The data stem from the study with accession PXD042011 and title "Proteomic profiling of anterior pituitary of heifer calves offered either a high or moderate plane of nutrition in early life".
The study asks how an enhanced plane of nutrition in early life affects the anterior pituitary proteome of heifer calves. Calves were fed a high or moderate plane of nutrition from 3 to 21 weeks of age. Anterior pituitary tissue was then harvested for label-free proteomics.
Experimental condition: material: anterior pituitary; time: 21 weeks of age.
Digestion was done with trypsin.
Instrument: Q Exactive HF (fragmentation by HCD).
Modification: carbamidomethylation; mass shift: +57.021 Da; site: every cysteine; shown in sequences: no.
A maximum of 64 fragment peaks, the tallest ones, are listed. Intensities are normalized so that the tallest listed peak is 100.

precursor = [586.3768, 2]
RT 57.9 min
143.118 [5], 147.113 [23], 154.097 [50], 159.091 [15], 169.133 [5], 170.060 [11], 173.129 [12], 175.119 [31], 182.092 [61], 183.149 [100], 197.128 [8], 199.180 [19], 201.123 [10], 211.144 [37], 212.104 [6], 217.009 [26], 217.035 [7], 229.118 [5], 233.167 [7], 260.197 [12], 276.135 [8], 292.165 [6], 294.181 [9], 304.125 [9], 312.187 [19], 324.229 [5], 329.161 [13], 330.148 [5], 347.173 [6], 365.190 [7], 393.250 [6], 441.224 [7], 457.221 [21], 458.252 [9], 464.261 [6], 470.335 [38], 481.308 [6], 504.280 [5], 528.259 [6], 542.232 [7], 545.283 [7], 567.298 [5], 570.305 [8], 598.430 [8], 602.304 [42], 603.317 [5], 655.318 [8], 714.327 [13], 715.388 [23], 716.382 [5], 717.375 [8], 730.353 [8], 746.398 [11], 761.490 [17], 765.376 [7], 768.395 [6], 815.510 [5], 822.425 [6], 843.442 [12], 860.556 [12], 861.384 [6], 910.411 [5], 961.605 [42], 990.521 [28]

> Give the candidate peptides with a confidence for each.
PITVYKPIIK
Probability correct: 0.99

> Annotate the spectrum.
147.113 y1 | 183.149 a2 | 211.144 b2 | 260.197 y2 | 294.181 b3-H2O | 312.187 b3 | 324.229 internal-PII | 393.250 b4-H2O | 470.335 y4 | 481.308 y8 2+ | 598.430 y5 | 761.490 y6 | 860.556 y7 | 961.605 y8

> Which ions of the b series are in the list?
b2 and b3.

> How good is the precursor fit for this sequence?
Taking 586.3761 as the calculated m/z, the error equals +1.2 ppm.

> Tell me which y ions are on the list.
y1, y2, y4, y5, y6, y7 and y8.